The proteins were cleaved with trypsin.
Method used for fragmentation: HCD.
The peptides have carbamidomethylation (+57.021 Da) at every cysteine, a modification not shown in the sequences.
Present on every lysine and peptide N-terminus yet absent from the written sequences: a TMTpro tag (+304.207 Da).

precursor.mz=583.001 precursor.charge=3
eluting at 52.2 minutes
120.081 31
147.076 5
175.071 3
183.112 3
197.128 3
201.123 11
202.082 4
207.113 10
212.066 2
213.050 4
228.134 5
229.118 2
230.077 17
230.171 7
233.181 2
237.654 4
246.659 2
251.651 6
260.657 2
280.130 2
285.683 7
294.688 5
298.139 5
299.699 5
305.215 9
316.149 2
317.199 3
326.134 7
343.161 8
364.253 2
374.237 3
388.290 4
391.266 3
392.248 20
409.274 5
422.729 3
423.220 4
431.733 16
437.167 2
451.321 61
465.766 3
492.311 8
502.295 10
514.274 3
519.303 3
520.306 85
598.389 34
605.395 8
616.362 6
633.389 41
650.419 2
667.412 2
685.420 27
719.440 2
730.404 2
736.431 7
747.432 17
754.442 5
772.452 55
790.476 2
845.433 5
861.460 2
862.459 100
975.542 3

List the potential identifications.
SQLNDISSFK 0.99

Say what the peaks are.
y(1) at 451.32 | y(2) at 598.39 | y(2)(2+) at 299.70 | y(3) at 685.42 | y(4) at 772.45 | b(1) at 392.25 | b(2) at 520.31 | b(3) at 633.39 | b(4) at 747.43 | b(5) at 862.46 | b(6) at 975.54 | y(3)-18 at 667.41 | y(4)-18 at 754.44 | b(2)-18 at 502.30 | b(3)-17 at 616.36 | b(4)-17 at 730.40 | b(5)-17 at 845.43 | a(1) at 364.25 | a(2) at 492.31 | a(3) at 605.40 | a(4) at 719.44 | int SS-28 at 147.08 | int SS at 175.07 | int IS-18 at 183.11 | int IS at 201.12 | int ND-28 at 202.08 | int LN at 228.13 | int DI at 229.12 | int ND at 230.08 | int DIS-18 at 298.14 | int DIS at 316.15 | int LND at 343.16 | imm. F at 120.08 | intact tag at 305.22